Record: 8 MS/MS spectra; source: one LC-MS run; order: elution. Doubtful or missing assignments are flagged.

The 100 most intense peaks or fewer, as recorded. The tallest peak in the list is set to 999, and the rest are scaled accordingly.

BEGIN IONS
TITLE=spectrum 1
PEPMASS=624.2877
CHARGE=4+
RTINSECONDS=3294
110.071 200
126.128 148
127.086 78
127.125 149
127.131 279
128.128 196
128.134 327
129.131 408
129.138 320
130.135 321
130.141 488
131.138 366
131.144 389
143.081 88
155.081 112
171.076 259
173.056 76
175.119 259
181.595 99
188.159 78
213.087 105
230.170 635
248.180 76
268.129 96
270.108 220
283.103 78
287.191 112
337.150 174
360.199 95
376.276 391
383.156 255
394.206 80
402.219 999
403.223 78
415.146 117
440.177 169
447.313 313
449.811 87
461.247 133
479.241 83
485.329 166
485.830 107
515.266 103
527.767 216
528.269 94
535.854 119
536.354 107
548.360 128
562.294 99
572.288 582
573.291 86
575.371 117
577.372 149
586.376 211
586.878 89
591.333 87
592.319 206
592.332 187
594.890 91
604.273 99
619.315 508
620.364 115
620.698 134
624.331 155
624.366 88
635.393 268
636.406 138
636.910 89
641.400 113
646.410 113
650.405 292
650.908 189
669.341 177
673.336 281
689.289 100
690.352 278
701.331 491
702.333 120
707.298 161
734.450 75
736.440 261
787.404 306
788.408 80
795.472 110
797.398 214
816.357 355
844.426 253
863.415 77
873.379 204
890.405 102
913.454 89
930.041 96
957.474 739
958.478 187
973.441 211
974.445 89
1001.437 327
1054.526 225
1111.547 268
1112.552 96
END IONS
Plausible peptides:
1. [TMT6plex]-GDP[Oxidation]GEDGQP[Oxidation]GPDGPP[Oxidation]GPAGTTGQR (prob. 70%)
Observed mass: 2493.122 Da
Annotated peaks: [(126.128, "reporter ion"), (127.086, "int. GP-CO"), (127.125, "reporter ion"), (127.131, "reporter ion"), (128.128, "reporter ion"), (128.134, "reporter ion"), (129.131, "reporter ion"), (129.138, "reporter ion"), (130.135, "reporter ion"), (130.141, "reporter ion"), (131.138, "reporter ion"), (131.144, "reporter ion"), (143.081, "int. P[Oxidation]G-CO"), (155.081, "int. GP"), (171.076, "int. P[Oxidation]G"), (173.056, "int. DG"), (175.119, "y1"), (213.087, "int. PD"), (230.170, "cleaved tag"), (268.129, "int. P[Oxidation]GP"), (270.108, "int. GPD"), (287.191, "b1"), (360.199, "y3"), (383.156, "int. P[Oxidation]GPD"), (394.206, "y8^2+"), (402.219, "b2"), (403.223, "b2 isotope"), (415.146, "int. DP[Oxidation]GE"), (440.177, "int. P[Oxidation]GPDG"), (461.247, "y4"), (479.241, "y10^2+"), (515.266, "b3"), (527.767, "y11^2+"), (528.269, "y11^2+ isotope"), (562.294, "y5"), (572.288, "b4"), (573.291, "b4 isotope"), (619.315, "y6"), (673.336, "a5"), (690.352, "y7"), (701.331, "b5"), (702.333, "b5 isotope"), (787.404, "y8"), (788.408, "y8 isotope"), (816.357, "b6"), (844.426, "y9"), (873.379, "b7"), (957.474, "y10"), (958.478, "y10 isotope"), (973.441, "a8"), (974.445, "a8 isotope"), (1001.437, "b8"), (1054.526, "y11"), (1111.547, "y12"), (1112.552, "y12 isotope")]

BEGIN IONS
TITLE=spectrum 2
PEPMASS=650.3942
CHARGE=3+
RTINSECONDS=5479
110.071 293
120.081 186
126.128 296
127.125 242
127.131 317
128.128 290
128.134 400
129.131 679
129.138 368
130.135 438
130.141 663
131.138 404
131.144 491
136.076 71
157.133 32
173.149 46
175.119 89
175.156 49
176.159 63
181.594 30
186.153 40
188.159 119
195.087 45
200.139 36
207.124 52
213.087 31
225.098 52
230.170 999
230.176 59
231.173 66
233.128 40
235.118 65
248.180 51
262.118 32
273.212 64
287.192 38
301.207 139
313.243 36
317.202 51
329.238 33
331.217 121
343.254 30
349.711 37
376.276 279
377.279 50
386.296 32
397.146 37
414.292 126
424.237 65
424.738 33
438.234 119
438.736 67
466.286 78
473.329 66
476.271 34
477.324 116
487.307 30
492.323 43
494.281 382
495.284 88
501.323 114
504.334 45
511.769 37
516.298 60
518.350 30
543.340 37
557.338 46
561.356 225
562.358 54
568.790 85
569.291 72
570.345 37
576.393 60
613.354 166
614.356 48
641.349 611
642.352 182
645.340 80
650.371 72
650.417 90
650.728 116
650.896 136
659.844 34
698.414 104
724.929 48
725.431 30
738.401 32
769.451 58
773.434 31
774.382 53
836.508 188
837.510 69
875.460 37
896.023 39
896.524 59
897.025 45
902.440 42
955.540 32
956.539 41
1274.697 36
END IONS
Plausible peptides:
1. [TMT6plex]-ALSS[Dehydrated]EGK[TMT6plex]PYVTK[TMT6plex] (prob. 75%)
2. [TMT6plex]-ALSSE[Dehydrated]GK[TMT6plex]PYVTK[TMT6plex] (prob. 15%)
Observed mass: 1948.161 Da
Annotated peaks, assuming the first: [(126.128, "reporter ion"), (127.125, "reporter ion"), (127.131, "reporter ion"), (128.128, "reporter ion"), (128.134, "reporter ion"), (129.131, "reporter ion"), (129.138, "reporter ion"), (130.135, "reporter ion"), (130.141, "reporter ion"), (131.138, "reporter ion"), (131.144, "reporter ion"), (136.076, "Y immonium"), (230.170, "cleaved tag"), (231.173, "cleaved tag isotope"), (273.212, "a1"), (301.207, "b1"), (376.276, "y1"), (377.279, "y1 isotope"), (386.296, "a2"), (414.292, "b2"), (473.329, "a3"), (477.324, "y2"), (501.323, "b3"), (557.338, "b7^2+"), (570.345, "b4"), (576.393, "y3"), (724.929, "y9^2+"), (725.431, "y9^2+ isotope"), (738.401, "b6-H2O"), (836.508, "y5"), (837.510, "y5 isotope")]

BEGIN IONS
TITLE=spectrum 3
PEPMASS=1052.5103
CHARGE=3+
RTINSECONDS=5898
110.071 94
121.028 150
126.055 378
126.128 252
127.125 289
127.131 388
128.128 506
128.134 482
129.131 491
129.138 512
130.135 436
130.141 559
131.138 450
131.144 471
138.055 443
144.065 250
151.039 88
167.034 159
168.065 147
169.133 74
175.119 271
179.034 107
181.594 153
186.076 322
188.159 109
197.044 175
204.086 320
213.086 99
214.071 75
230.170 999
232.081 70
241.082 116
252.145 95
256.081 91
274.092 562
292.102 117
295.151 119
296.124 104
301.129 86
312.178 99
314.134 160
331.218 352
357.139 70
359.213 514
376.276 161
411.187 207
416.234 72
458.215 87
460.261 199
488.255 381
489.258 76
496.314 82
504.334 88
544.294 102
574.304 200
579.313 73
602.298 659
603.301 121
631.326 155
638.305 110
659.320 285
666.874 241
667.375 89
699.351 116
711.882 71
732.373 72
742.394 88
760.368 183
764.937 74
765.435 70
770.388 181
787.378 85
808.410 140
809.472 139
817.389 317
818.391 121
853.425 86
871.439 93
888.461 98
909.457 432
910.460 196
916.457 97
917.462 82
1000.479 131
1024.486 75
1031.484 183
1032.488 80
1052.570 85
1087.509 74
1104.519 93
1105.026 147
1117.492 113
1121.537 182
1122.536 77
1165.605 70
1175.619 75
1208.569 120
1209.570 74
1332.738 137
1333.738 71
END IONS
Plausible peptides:
1. [TMT6plex]-EGQDQTQ[Deamidated]DMELVETRPSGDGTFQK[TMT6plex] (prob. 60%)
2. [TMT6plex]-EGQDQSQDMELVETRPSGEGTFQK[TMT6plex] with an M+1 precursor (prob. 20%)
3. [TMT6plex]-EGQDQTQDMELVETRPSGDGTFQK[TMT6plex] with an M+1 precursor (prob. 10%)
Observed mass: 3154.509 Da
Annotated peaks, assuming the first: [(126.128, "reporter ion"), (127.125, "reporter ion"), (127.131, "reporter ion"), (128.128, "reporter ion"), (128.134, "reporter ion"), (129.131, "reporter ion"), (129.138, "reporter ion"), (130.135, "reporter ion"), (130.141, "reporter ion"), (131.138, "reporter ion"), (131.144, "reporter ion"), (230.170, "cleaved tag"), (331.218, "a1"), (359.213, "b1"), (376.276, "y1"), (416.234, "b2"), (504.334, "y2"), (544.294, "b3"), (574.304, "y9-H2O^2+"), (631.326, "a4"), (659.320, "b4"), (711.882, "y11^2+"), (787.378, "b5"), (809.472, "y5"), (1165.605, "y9")]

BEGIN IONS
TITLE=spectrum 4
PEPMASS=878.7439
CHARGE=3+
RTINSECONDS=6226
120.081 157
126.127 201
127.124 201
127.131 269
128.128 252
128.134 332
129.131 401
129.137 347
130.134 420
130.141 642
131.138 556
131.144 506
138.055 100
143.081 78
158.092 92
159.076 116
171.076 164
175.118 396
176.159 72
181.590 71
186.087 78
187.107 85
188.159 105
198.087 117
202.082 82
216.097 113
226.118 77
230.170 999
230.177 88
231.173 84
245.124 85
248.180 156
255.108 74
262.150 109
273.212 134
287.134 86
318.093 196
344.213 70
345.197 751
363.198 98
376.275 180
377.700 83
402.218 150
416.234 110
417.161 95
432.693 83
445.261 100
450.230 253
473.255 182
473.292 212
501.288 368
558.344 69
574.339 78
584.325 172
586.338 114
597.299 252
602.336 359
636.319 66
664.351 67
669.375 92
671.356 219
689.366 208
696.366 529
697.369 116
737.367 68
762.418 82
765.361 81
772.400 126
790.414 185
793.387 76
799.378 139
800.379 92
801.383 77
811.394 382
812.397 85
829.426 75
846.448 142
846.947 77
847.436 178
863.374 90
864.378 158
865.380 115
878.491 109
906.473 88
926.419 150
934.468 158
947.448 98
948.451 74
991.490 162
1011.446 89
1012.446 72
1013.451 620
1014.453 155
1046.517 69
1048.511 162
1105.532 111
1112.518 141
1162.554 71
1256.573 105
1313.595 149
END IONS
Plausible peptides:
1. [TMT6plex]-N[Deamidated]GVTSTGSGGGGGTGGSVSDDVFSTSR with an M+1 precursor (prob. 90%)
Observed mass: 2633.210 Da (M+1 peak)
Annotated peaks: [(120.081, "F immonium"), (126.127, "reporter ion"), (127.124, "reporter ion"), (127.131, "reporter ion"), (128.128, "reporter ion"), (128.134, "reporter ion"), (129.131, "reporter ion"), (129.137, "reporter ion"), (130.134, "reporter ion"), (130.141, "reporter ion"), (131.138, "reporter ion"), (131.144, "reporter ion"), (158.092, "y1-NH3"), (159.076, "int. TG"), (175.118, "y1"), (187.107, "int. SV"), (198.087, "int. GGT-H2O"), (202.082, "int. GSG"), (216.097, "int. GGT"), (230.170, "cleaved tag"), (231.173, "cleaved tag isotope"), (245.124, "y2-NH3"), (262.150, "y2"), (318.093, "int. SDD"), (345.197, "b1"), (363.198, "y3"), (402.218, "b2"), (417.161, "int. VSDD"), (450.230, "y4"), (473.292, "a3"), (501.288, "b3"), (574.339, "a4"), (584.325, "b4-H2O"), (597.299, "y5"), (602.336, "b4"), (671.356, "b5-H2O"), (689.366, "b5"), (696.366, "y6"), (697.369, "y6 isotope"), (762.418, "a6"), (772.400, "b6-H2O"), (790.414, "b6"), (793.387, "y7-H2O"), (811.394, "y7"), (812.397, "y7 isotope"), (829.426, "b7-H2O"), (847.436, "b7"), (906.473, "a8"), (926.419, "y8"), (934.468, "b8"), (991.490, "b9"), (1013.451, "y9"), (1014.453, "y9 isotope"), (1048.511, "b10"), (1105.532, "b11"), (1112.518, "y10"), (1162.554, "b12"), (1256.573, "y12"), (1313.595, "y13")]

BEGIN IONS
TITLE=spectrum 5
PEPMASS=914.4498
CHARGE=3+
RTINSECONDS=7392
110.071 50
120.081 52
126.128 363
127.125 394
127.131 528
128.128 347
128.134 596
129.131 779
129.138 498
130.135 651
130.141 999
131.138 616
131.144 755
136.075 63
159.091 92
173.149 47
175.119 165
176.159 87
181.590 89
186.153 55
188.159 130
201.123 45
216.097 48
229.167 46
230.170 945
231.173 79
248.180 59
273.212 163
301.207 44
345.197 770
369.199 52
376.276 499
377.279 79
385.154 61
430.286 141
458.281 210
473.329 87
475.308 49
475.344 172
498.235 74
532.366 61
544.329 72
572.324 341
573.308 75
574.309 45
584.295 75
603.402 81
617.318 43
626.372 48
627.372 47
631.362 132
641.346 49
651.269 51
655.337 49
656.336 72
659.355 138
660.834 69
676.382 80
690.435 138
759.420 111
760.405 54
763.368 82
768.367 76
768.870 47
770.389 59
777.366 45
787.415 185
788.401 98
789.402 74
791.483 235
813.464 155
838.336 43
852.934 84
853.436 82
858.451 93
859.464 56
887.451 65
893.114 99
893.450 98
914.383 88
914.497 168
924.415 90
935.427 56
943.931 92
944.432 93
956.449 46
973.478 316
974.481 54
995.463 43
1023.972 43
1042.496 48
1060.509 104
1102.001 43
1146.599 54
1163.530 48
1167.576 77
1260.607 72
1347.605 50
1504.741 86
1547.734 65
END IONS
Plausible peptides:
1. [TMT6plex]-DLNSQADSLM[Oxidation]TSSAFDTSQVK[TMT6plex] with a sodium ion in place of a proton (+21.982 Da) (unlocalised) (prob. 90%)
Observed mass: 2740.328 Da
Annotated peaks: [(120.081, "F immonium"), (126.128, "reporter ion"), (127.125, "reporter ion"), (127.131, "reporter ion"), (128.128, "reporter ion"), (128.134, "reporter ion"), (129.131, "reporter ion"), (129.138, "reporter ion"), (130.135, "reporter ion"), (130.141, "reporter ion"), (131.138, "reporter ion"), (131.144, "reporter ion"), (201.123, "int. SL"), (216.097, "int. SQ"), (230.170, "cleaved tag"), (231.173, "cleaved tag isotope"), (345.197, "b1"), (376.276, "y1"), (377.279, "y1 isotope"), (430.286, "a2"), (458.281, "b2"), (475.344, "y2"), (544.329, "a3"), (572.324, "b3"), (603.402, "y3"), (617.318, "y9^2+"), (631.362, "a4"), (641.346, "b4-H2O"), (659.355, "b4"), (660.834, "y10^2+"), (690.435, "y4"), (759.420, "a5"), (770.389, "b5-NH3"), (787.415, "b5"), (791.483, "y5"), (858.451, "b6"), (893.114, "prec-CH4SO^3+"), (893.450, "prec-CH4SO^3+ isotope"), (956.449, "b7-NH3"), (973.478, "b7"), (974.481, "b7 isotope"), (1042.496, "b8-H2O"), (1060.509, "b8"), (1146.599, "y8"), (1504.741, "y12-CH4SO")]

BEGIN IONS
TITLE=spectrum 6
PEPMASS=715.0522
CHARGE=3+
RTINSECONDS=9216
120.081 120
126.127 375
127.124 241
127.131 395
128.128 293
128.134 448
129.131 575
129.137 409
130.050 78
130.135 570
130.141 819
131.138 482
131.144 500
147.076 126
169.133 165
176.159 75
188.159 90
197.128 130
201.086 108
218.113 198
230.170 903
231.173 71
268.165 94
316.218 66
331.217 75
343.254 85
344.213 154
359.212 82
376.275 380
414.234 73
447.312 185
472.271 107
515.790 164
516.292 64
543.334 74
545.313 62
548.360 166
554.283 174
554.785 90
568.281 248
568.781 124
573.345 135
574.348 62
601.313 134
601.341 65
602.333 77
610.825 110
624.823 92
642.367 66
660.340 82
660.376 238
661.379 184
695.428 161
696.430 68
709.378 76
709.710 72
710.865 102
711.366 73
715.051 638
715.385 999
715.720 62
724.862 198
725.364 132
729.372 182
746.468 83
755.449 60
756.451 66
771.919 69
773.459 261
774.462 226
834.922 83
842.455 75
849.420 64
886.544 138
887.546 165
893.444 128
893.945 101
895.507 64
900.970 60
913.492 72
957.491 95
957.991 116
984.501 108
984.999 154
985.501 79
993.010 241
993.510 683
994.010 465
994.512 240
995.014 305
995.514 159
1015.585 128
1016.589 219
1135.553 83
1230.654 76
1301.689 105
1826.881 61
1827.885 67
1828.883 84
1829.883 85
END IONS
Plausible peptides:
1. [TMT6plex]-NQEQLAAELAEFTAK[TMT6plex] plus a sodium ion in place of a proton (+21.982 Da), site not determined (prob. 90%)
Observed mass: 2142.135 Da
Annotated peaks: [(120.081, "F immonium"), (126.127, "reporter ion"), (127.124, "reporter ion"), (127.131, "reporter ion"), (128.128, "reporter ion"), (128.134, "reporter ion"), (129.131, "reporter ion"), (129.137, "reporter ion"), (130.135, "reporter ion"), (130.141, "reporter ion"), (131.138, "reporter ion"), (131.144, "reporter ion"), (230.170, "cleaved tag"), (231.173, "cleaved tag isotope"), (316.218, "a1"), (344.213, "b1"), (376.275, "y1"), (447.312, "y2"), (472.271, "b2"), (548.360, "y3"), (601.313, "b3"), (695.428, "y4"), (696.430, "y4 isotope"), (709.378, "prec-NH3^3+"), (709.710, "prec-NH3^3+ isotope"), (715.051, "prec^3+"), (715.385, "prec^3+ isotope"), (715.720, "prec^3+ 2nd isotope"), (729.372, "b4"), (771.919, "y12^2+"), (842.455, "b5"), (895.507, "y6"), (913.492, "b6"), (1135.553, "b8"), (1230.654, "y9"), (1301.689, "y10")]

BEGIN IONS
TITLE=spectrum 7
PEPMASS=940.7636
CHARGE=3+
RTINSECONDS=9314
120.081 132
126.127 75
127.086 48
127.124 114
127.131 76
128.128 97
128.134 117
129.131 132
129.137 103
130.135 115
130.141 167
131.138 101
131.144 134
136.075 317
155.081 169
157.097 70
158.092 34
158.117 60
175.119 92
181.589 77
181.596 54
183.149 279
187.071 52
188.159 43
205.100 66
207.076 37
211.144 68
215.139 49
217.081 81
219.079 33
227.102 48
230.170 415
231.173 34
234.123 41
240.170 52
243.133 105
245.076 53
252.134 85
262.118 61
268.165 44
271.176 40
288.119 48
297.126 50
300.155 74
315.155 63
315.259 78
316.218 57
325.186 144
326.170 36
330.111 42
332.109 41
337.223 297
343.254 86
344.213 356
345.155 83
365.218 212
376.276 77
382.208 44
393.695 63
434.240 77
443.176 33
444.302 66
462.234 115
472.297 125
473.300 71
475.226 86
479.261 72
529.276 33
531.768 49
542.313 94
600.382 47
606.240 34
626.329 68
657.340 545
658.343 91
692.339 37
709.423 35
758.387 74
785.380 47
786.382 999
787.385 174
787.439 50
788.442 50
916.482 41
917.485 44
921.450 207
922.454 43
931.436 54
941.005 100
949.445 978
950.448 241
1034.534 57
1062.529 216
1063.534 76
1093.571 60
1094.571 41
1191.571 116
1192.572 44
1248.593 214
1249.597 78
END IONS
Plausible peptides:
1. [TMT6plex]-NPTDEYLEGMMSEAPGPINFTMF (prob. 90%)
Mass error: -0.2 ppm
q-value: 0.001
Observed mass: 2819.269 Da
Annotated peaks: [(120.081, "F immonium"), (126.127, "reporter ion"), (127.086, "int. PG-CO"), (127.124, "reporter ion"), (127.131, "reporter ion"), (128.128, "reporter ion"), (128.134, "reporter ion"), (129.131, "reporter ion"), (129.137, "reporter ion"), (130.135, "reporter ion"), (130.141, "reporter ion"), (131.138, "reporter ion"), (131.144, "reporter ion"), (136.075, "Y immonium"), (155.081, "int. PG"), (183.149, "int. PI-CO"), (187.071, "int. EG"), (211.144, "int. PI"), (215.139, "int. LE-CO"), (217.081, "int. TD"), (219.079, "int. MS"), (230.170, "cleaved tag"), (231.173, "cleaved tag isotope"), (234.123, "int. NF-CO"), (243.133, "int. LE"), (245.076, "int. DE"), (252.134, "int. PGP"), (262.118, "int. NF"), (268.165, "int. GPI"), (288.119, "int. SEA"), (297.126, "y2"), (300.155, "int. LEG"), (316.218, "a1"), (325.186, "int. PIN"), (344.213, "b1"), (365.218, "int. PGPI"), (382.208, "int. GPIN"), (443.176, "int. PTDE"), (479.261, "int. PGPIN"), (542.313, "b3"), (606.240, "int. PTDEY"), (626.329, "int. PGPINF"), (657.340, "b4"), (658.343, "b4 isotope"), (758.387, "a5"), (786.382, "b5"), (787.385, "b5 isotope"), (921.450, "a6"), (922.454, "a6 isotope"), (931.436, "b6-H2O"), (949.445, "b6"), (950.448, "b6 isotope"), (1034.534, "a7"), (1062.529, "b7"), (1063.534, "b7 isotope"), (1191.571, "b8"), (1192.572, "b8 isotope"), (1248.593, "b9"), (1249.597, "b9 isotope")]

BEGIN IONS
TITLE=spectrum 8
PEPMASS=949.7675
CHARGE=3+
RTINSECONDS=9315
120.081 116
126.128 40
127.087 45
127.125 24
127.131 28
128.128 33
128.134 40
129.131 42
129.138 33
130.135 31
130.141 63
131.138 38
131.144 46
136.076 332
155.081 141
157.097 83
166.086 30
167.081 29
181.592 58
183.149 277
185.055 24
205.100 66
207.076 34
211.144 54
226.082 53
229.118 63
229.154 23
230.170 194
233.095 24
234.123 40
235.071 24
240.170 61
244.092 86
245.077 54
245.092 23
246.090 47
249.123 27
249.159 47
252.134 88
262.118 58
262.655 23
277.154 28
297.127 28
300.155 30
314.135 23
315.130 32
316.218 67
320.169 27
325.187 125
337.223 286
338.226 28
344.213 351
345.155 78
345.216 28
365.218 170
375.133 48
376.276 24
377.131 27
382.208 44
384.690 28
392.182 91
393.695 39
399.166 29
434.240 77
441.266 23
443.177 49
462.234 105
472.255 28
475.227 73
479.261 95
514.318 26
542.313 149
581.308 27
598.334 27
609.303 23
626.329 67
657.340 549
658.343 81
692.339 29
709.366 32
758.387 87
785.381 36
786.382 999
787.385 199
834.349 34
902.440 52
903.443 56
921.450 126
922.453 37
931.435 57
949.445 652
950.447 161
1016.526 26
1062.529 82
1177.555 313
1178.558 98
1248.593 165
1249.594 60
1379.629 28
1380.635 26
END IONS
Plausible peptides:
1. [TMT6plex]-NPTDEYLDAMMNEAPGPINFTMF (prob. 99%)
Mass error: +0.1 ppm
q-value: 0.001
Observed mass: 2846.281 Da
Annotated peaks: [(120.081, "F immonium"), (126.128, "reporter ion"), (127.087, "int. PG-CO"), (127.125, "reporter ion"), (127.131, "reporter ion"), (128.128, "reporter ion"), (128.134, "reporter ion"), (129.131, "reporter ion"), (129.138, "reporter ion"), (130.135, "reporter ion"), (130.141, "reporter ion"), (131.138, "reporter ion"), (131.144, "reporter ion"), (136.076, "Y immonium"), (155.081, "int. PG"), (166.086, "y1"), (183.149, "int. PI-CO"), (205.100, "int. TM-CO"), (211.144, "int. PI"), (226.082, "int. NE-H2O"), (229.118, "int. LD"), (230.170, "cleaved tag"), (233.095, "int. TM"), (234.123, "int. NF-CO"), (244.092, "int. NE"), (245.077, "int. DE"), (246.090, "int. MN"), (249.123, "int. FT"), (249.159, "int. YL-CO"), (252.134, "int. PGP"), (262.118, "int. NF"), (277.154, "int. YL"), (297.127, "y2"), (300.155, "int. LDA"), (314.135, "int. PTD"), (315.130, "int. NEA"), (316.218, "a1"), (325.187, "int. PIN"), (344.213, "b1"), (345.216, "b1 isotope"), (365.218, "int. PGPI"), (375.133, "int. MNE"), (377.131, "int. MMN"), (382.208, "int. GPIN"), (392.182, "int. YLD"), (441.266, "b2"), (443.177, "int. PTDE"), (472.255, "int. PINF"), (479.261, "int. PGPIN"), (514.318, "a3"), (542.313, "b3"), (626.329, "int. PGPINF"), (657.340, "b4"), (658.343, "b4 isotope"), (758.387, "a5"), (786.382, "b5"), (787.385, "b5 isotope"), (931.435, "b6-H2O"), (1062.529, "b7"), (1177.555, "b8"), (1178.558, "b8 isotope"), (1248.593, "b9"), (1249.594, "b9 isotope"), (1379.629, "b10"), (1380.635, "b10 isotope")]

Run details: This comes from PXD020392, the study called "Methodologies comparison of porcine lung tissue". The sample was obtained from Sus scrofa domesticus. The sample: material: lung tissue; tmt mix: control and hydrogen sulfide inhalation lung samples; fraction: fraction 4. The sample was digested using trypsin. Fragmentation was carried out by HCD, with Orbitrap Fusion Lumos as the instrument.